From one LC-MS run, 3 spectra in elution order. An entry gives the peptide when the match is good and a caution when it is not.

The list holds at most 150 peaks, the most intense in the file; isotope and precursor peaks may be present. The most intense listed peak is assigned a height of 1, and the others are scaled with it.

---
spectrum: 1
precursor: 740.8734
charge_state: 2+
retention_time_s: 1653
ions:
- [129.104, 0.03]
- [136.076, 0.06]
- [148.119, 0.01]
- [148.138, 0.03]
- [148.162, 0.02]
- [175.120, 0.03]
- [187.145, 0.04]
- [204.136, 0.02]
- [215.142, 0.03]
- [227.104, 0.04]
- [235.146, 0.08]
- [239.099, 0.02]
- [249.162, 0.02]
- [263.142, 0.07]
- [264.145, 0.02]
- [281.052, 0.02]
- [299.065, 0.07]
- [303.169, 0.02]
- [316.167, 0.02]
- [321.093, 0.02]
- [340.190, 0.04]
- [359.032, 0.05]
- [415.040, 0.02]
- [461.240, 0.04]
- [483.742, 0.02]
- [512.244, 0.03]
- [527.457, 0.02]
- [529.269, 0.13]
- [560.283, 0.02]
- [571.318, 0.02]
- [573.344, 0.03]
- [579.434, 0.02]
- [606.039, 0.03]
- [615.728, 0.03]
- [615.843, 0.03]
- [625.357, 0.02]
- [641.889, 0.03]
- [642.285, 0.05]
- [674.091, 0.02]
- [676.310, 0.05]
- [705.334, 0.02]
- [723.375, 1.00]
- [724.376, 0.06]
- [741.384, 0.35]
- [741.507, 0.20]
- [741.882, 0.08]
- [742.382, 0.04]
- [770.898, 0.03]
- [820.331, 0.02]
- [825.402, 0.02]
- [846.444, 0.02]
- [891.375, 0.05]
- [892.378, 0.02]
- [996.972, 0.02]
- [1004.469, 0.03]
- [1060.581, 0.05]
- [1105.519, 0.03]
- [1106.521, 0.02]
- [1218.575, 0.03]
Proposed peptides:
1. VYLTLADEN[+0.9840]GQEK | medium
Explained peaks:
* 461.240 = y4
* 820.331 = y7
* 891.375 = y8
* 1004.469 = y9
* 1105.519 = y10
* 1218.575 = y11
* 263.142 = b2
* 129.104 = y1-H2O
* 235.146 = a2
* 136.076 = imm(Y)
* 264.145 = b2 isotope
* 892.378 = y8 isotope
* 1106.521 = y10 isotope

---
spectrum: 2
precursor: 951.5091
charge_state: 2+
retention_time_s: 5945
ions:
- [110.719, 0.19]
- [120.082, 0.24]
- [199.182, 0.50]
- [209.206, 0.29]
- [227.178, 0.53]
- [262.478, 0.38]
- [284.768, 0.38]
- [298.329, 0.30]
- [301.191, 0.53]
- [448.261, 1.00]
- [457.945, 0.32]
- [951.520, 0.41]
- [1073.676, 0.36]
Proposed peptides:
1. LLEIEDQLEEAAVFPGK selected as M+1 | low
Explained peaks:
* 301.191 = y3
* 448.261 = y4
* 227.178 = b2
* 199.182 = a2
* 120.082 = imm(F)

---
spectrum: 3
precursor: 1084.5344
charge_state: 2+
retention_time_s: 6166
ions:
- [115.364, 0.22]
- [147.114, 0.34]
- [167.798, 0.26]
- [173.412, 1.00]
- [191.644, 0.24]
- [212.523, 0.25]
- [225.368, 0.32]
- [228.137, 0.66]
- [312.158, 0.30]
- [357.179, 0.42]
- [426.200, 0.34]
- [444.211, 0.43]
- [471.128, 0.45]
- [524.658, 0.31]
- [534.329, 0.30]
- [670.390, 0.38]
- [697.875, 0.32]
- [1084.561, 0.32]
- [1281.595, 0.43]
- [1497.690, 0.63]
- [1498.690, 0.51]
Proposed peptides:
1. NLESLLSETNDSINEDFVK selected as M+1 | fairly high
Elemental formula: C92H147N23O37
Explained peaks:
* 147.114 = y1
* 1281.595 = y11
* 1497.690 = y13
* 228.137 = b2
* 357.179 = b3
* 444.211 = b4
* 670.390 = b6
* 426.200 = b4-H2O
* 1498.690 = y13 isotope

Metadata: Peptides were generated by digestion with trypsin. The spectra come from Orbitrap Fusion, and fragmentation was by HCD.